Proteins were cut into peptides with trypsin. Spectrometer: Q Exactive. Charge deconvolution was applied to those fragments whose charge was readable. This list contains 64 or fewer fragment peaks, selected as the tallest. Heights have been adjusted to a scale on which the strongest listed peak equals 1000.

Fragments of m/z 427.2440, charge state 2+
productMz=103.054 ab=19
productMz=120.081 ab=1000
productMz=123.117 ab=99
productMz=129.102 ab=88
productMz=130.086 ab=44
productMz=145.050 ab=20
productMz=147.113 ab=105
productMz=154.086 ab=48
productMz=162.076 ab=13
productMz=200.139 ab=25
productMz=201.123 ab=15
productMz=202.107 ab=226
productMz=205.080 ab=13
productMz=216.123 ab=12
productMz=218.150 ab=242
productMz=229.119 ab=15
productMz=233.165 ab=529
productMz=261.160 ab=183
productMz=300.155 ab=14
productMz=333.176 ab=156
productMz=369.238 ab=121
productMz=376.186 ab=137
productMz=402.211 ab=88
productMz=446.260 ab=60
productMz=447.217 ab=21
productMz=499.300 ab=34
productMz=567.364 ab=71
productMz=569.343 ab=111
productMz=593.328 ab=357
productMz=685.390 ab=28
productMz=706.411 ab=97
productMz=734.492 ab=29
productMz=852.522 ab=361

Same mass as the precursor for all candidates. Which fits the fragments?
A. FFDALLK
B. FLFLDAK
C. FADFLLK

B; FLFLDAK.

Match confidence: 99%
Peaks accounted for:
y1: 147.11
y2: 218.15
y3: 333.18
y4: 446.26
y5: 593.33
y6: 706.41
b2: 261.16
y1-H2O: 129.10
y1-NH3: 130.09
y2-H2O: 200.14
y2-NH3: 201.12
a2: 233.17
internal-LD: 229.12
internal-LDA: 300.16
internal-FLD: 376.19
immonium F: 120.08